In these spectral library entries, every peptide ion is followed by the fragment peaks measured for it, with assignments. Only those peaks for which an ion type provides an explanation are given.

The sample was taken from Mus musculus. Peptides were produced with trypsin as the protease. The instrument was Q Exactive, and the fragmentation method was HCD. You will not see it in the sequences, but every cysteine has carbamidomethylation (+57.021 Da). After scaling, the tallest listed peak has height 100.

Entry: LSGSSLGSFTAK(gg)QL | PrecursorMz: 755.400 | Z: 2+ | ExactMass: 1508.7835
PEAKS
120.08 <37> [imm. F]
173.13 <43> [a2]
201.12 <54> [b2]
214.08 <16> [int SGS-H2O]
232.09 <13> [int SGS]
240.13 <37> [b3-H2O]
242.15 <100> [y2-H2O]
243.13 <72> [y2-NH3]
260.16 <39> [y2]
314.18 <16> [int AK(gg)]
317.18 <10> [a4]
327.17 <25> [b4-H2O]
345.17 <29> [b4]
371.20 <49> [int K(gg)Q]
414.20 <44> [b5-H2O]
415.23 <20> [int TAK(gg)]
432.21 <10> [b5]
442.24 <20> [int AK(gg)Q]
502.30 <57> [y3]
527.28 <10> [b6-H2O]
543.29 <17> [int TAK(gg)Q]
562.30 <20> [int FTAK(gg)]
573.34 <17> [y4]
674.38 <19> [y5]
947.49 <16> [y8-H2O]
965.50 <40> [y8]
1078.58 <20> [y9]
Estimated probability: 0.99